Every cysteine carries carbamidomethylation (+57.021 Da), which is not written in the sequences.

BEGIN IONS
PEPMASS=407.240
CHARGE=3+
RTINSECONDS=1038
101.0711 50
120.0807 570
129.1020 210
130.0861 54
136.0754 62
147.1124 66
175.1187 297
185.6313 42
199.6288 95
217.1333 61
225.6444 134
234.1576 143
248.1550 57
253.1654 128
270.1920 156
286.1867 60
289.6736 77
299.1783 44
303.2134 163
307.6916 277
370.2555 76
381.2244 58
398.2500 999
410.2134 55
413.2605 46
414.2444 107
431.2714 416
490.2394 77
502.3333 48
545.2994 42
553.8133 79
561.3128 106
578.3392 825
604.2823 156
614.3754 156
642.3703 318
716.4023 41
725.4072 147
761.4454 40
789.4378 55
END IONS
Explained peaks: 101.0711 imm. Q, 120.0807 imm. F, 175.1187 y1, 199.6288 b3++, 248.1550 b4++, 253.1654 b2-NH3, 270.1920 b2, 286.1867 y2-NH3, 289.6736 y4++, 303.2134 y2, 370.2555 a3, 381.2244 b3-NH3, 398.2500 b3, 413.2605 y3-H2O, 414.2444 y3-NH3, 431.2714 y3, 545.2994 y8-NH3++, 553.8133 y8++, 561.3128 y4-NH3, 578.3392 y4, 614.3754 a5, 642.3703 b5, 725.4072 y5, 761.4454 a6, 789.4378 b6
Best match: LRQPFFQKR
Posterior probability: 99%
Modified residues: none; Elemental formula: C57H90N18O12; Calculated mass: 1218.6986 Da; Intensity explained: 78%; Precursor neutral mass: 1218.698 Da; Residues the ladder does not order: none

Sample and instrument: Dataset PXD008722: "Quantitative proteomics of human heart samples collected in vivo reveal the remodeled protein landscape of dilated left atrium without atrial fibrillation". This sample is of Homo sapiens origin. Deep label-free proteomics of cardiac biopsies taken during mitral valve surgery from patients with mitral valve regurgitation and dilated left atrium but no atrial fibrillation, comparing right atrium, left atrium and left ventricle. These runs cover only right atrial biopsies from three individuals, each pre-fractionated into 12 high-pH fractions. Sample conditions: material: right atrium biopsy; clinical group: mitral valve regurgitation; fraction: 8. Protease for the digest: trypsin. The instrument in this experiment was Q Exactive; ions were fragmented by HCD.